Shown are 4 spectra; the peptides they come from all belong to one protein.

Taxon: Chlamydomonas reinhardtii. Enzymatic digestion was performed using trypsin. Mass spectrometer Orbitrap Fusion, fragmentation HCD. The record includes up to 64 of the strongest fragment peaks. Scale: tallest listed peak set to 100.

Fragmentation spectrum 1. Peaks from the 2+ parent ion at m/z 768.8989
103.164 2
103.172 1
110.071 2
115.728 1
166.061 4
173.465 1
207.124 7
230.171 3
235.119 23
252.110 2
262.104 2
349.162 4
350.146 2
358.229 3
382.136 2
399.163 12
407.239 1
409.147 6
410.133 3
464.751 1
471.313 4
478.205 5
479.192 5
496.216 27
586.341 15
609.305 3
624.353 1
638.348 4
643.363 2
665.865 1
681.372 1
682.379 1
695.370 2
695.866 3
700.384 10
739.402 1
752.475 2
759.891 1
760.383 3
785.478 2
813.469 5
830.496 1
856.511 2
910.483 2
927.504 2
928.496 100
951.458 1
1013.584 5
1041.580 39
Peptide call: (+229.16)-GALDGGLDIPHNE (confident)
Peak annotations: 110.07 immonium H | 207.12 int PH-CO | 230.17 intact tag | 235.12 int PH | 252.11 int HN | 262.10 y2 | 349.16 int PHN | 358.23 b2 | 382.14 y3-NH3 | 399.16 y3 | 471.31 b3 | 478.21 y4-H2O | 479.19 y4-NH3 | 496.22 y4 | 586.34 b4 | 609.31 y5 | 638.35 b11++ | 643.36 b5 | 682.38 b6-H2O | 695.37 b12++ | 695.87 b12++ 13C | 700.38 b6 | 759.89 prec-H2O++ | 760.38 prec-NH3++ | 785.48 a7 | 813.47 b7 | 910.48 b8-H2O | 928.50 b8 | 951.46 y9 | 1013.58 a9 | 1041.58 b9

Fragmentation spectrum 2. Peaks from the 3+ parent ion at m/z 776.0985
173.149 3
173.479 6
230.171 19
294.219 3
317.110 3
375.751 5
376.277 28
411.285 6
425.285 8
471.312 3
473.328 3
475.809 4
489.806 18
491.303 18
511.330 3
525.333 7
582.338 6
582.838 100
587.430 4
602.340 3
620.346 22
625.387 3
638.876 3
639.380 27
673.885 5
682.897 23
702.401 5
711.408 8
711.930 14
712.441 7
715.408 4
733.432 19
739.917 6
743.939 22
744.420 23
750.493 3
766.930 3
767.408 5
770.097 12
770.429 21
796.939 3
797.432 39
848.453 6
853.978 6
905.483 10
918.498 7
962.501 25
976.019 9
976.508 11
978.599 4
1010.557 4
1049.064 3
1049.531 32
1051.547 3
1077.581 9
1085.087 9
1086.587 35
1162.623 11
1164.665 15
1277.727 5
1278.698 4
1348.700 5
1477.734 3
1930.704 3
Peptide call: (+229.16)-K(+229.16)YVEADLSGGDLEDK(+229.16) (confident)
Peak annotations: 230.17 intact tag | 294.22 b1++ | 317.11 int SGGD | 375.75 b2++ | 376.28 y1 | 425.29 b3++ | 489.81 b4++ | 491.30 y2 | 525.33 b5++ | 582.84 b6++ | 587.43 b1 | 602.34 y3-H2O | 620.35 y3 | 639.38 b7++ | 673.89 b8-H2O++ | 682.90 b8++ | 702.40 b9-H2O++ | 711.41 b9++ | 733.43 y4 | 739.92 b10++ | 750.49 b2 | 770.10 prec-H2O+++ | 770.43 prec-NH3+++ | 797.43 b11++ | 848.45 y5 | 853.98 b12++ | 905.48 y6 | 918.50 b13++ | 962.50 y7 | 976.02 b14++ | 978.60 b4 | 1049.53 y8 | 1162.62 y9 | 1164.67 b6 | 1348.70 y11 | 1477.73 y12

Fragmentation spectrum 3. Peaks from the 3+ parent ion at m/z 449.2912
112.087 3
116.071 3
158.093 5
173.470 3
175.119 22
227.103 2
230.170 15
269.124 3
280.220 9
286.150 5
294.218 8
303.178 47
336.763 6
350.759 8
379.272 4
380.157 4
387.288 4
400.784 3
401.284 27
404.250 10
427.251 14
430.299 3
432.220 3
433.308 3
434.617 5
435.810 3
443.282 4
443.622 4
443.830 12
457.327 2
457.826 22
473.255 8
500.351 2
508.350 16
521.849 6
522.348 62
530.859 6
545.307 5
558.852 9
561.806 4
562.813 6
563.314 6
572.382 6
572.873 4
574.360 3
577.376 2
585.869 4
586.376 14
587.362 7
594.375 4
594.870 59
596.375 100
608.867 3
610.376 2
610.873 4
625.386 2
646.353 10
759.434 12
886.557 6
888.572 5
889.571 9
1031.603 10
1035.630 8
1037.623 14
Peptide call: (+229.16)-K(+229.16)LTLEQR (confident)
Peak annotations: 112.09 immonium R-NH3 | 158.09 y1-NH3 | 175.12 y1 | 230.17 intact tag | 286.15 y2-NH3 | 294.22 b1++ | 303.18 y2 | 350.76 b2++ | 401.28 b3++ | 432.22 y3 | 457.83 b4++ | 522.35 b5++ | 545.31 y4 | 577.38 b6-H2O++ | 586.38 b6++ | 646.35 y5 | 759.43 y6

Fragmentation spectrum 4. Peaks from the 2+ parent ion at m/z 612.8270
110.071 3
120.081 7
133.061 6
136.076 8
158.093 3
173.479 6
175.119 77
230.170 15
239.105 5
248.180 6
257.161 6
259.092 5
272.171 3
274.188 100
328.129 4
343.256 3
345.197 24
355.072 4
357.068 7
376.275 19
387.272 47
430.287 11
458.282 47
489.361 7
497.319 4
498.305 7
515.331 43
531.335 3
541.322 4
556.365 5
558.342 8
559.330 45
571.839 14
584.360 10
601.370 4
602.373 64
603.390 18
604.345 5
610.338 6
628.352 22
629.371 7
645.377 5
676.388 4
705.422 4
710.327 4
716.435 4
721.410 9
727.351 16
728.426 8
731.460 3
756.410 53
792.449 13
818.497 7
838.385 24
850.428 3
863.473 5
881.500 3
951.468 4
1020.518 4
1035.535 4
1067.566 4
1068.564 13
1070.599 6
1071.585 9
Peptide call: (+229.16)-DITC(+47.98)QIVR (fairly confident)
Peak annotations: 158.09 y1-NH3 | 175.12 y1 | 230.17 intact tag | 257.16 y2-NH3 | 274.19 y2 | 345.20 b1 | 387.27 y3 | 430.29 a2 | 458.28 b2 | 497.32 y4-H2O | 498.31 y4-NH3 | 515.33 y4 | 531.34 a3 | 541.32 b3-H2O | 559.33 b3 | 710.33 b4 | 838.39 b5 | 951.47 b6

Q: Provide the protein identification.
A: Large ribosomal subunit protein uL18 C-terminal eukaryotes domain-containing protein (CHLRE_14g621450v5, A8HP55).

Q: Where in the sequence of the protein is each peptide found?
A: DITCQIVR (59-66), GALDGGLDIPHNE (165-177), KYVEADLSGGDLEDK (225-239), KLTLEQR (271-277).

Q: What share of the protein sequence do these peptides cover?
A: Residues covered: 43; residues in the protein: 293; coverage: 15%.